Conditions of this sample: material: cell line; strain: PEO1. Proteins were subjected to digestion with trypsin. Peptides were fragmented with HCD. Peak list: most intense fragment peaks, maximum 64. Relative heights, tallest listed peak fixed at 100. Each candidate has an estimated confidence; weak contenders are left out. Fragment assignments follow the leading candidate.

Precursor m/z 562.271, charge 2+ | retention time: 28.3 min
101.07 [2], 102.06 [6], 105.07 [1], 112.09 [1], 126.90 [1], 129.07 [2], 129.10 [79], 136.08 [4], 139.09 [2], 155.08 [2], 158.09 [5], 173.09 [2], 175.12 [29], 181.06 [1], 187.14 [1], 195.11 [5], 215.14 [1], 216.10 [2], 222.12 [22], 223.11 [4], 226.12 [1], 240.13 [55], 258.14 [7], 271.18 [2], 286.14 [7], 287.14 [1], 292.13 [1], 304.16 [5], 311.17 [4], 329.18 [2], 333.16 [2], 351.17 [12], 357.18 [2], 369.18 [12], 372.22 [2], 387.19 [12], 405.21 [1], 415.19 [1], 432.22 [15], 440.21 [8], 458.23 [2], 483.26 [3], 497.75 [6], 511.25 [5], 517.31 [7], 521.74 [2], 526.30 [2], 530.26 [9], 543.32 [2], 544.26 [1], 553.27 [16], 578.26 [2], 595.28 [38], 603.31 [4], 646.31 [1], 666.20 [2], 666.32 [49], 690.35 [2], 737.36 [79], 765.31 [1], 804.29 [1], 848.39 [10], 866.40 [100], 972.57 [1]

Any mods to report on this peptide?
No, none to report.

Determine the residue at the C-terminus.
It is arginine (R).

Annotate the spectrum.
175.12: y1, 304.16: y2, 432.22: y3, 595.28: y4, 666.32: y5, 737.36: y6, 866.40: y7, 497.75: y8²⁺, 258.14: b2, 387.19: b3, 458.23: b4, 158.09: y1-NH3, 287.14: y2-NH3, 415.19: y3-NH3, 578.26: y4-NH3, 848.39: y7-H2O, 240.13: b2-H2O, 440.21: b4-H2O, 511.25: b5-H2O, 102.06: a1, 553.27: p-H2O²⁺, 292.13: int. YQ, 311.17: int. KEA-H2O, 329.18: int. KEA, 101.07: Imm-Q, 112.09: Imm-R-NH3, 136.08: Imm-Y

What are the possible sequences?
EKEAAYQER - 99%

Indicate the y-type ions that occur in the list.
y1, y2, y3, y4, y5, y6, y7 and y8.

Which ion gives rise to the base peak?
The m/z 866.40 peak is y7, meaning the last 7 residues (EAAYQER), charge 1+.